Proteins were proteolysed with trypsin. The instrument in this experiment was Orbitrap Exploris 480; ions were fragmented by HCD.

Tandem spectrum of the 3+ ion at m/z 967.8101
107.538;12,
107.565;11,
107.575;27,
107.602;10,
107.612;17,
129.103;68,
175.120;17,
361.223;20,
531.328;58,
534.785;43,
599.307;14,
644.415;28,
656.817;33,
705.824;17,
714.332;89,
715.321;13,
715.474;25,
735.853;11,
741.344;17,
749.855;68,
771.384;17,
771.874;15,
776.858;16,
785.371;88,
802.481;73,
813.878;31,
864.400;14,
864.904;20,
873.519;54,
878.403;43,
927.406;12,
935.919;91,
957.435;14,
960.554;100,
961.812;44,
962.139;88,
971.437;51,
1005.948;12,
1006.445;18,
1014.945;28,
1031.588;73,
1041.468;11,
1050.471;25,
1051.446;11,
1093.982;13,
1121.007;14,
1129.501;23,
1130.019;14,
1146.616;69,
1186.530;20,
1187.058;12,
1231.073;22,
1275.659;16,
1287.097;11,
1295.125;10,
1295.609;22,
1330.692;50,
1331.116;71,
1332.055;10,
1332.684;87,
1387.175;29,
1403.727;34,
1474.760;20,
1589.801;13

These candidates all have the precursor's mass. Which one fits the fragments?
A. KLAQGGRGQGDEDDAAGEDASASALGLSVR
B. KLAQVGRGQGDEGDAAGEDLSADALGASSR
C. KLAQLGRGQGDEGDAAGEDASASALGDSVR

A
Matched b and y ions per candidate: 30 for A, 4 for B and 4 for C.

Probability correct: 99%
Marked peaks:
175.120 y1
361.223 y3
531.328 y5
644.415 y6
802.481 y8
873.519 y9
960.554 y10
1031.588 y11
1146.616 y12
1275.659 y13
1332.684 y14
1403.727 y15
1474.760 y16
1589.801 y17
1231.073 y26++
1387.175 y29++
534.785 b11++
599.307 b12++
656.817 b13++
714.332 b14++
749.855 b15++
785.371 b16++
813.878 b17++
878.403 b18++
935.919 b19++
971.437 b20++
1014.945 b21++
1050.471 b22++
1093.982 b23++
1129.501 b24++
1295.609 b13-NH3
705.824 b14-NH3++
741.344 b15-NH3++
776.858 b16-NH3++
927.406 b19-NH3++
1005.948 b21-H2O++
1006.445 b21-NH3++
1041.468 b22-H2O++
1121.007 b24-NH3++
961.812 precursor-H2O+++
962.139 precursor-NH3+++